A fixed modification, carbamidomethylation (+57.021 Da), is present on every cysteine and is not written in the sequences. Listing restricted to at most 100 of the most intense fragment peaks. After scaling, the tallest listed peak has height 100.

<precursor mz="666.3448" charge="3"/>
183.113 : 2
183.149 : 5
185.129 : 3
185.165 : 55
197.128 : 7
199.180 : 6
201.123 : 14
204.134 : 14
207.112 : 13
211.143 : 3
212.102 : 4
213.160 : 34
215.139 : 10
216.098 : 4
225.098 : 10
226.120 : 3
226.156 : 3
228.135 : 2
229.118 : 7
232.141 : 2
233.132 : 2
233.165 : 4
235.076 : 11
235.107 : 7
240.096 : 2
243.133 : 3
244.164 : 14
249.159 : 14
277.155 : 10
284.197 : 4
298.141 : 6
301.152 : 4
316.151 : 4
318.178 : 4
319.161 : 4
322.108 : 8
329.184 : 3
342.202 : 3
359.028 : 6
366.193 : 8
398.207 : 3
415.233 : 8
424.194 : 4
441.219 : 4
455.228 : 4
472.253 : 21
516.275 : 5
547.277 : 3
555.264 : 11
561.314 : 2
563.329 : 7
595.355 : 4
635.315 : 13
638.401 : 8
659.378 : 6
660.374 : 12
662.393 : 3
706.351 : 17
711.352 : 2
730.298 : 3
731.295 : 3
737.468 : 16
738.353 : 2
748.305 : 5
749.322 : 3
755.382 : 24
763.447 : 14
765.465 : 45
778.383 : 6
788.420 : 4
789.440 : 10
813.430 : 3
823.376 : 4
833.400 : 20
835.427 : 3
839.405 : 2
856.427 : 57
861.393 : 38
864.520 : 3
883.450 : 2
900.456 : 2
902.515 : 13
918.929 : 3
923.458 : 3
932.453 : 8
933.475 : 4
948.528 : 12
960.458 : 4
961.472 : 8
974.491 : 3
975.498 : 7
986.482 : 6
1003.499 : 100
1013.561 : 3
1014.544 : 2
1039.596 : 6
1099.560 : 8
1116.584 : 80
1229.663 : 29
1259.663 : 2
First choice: IVAYSSM(+15.99)ILFTSLNHER (almost certain)
Mods: oxidation on M7
Calculated mass: 1996.0088 Da
Precursor mass error: +1.9 ppm
Intensity explained: 47%
Cleavages seen: 9 of 16
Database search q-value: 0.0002
Protein match: Ataxin-10 (ATXN10, Q9UBB4)
Observed mass: 1996.013 Da
Residues the ladder does not order: I1-V2, Y4-M7, S12-L13, H15-R17
Ions assigned:
int(SL-H2O) 183.113
a2 185.165
int(SL) 201.123
int(AY-CO) 207.112
b2 213.160
int(LN) 228.135
int(SM(+15.99)) 235.076
int(AY) 235.107
b3 284.197
int(SSM(+15.99)) 322.108
y3-NH3 424.194
y3 441.219
y4 555.264
y6-NH3 738.353
y6 755.382
y7-NH3 839.405
y7 856.427
y16-H2O^2 933.475
y8-NH3 986.482
y8 1003.499
y9-NH3 1099.560
y9 1116.584
y10 1229.663

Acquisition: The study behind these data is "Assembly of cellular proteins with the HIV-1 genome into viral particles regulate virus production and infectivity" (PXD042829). The origin of the sample is Homo sapiens. Conditions of this sample: strain: SupT1; material: Flag immunoprecipitate from cell lysate. The sample was digested using trypsin. The instrument used was Q Exactive. Where isotope peaks gave a fragment's charge, it was converted to its singly charged m/z.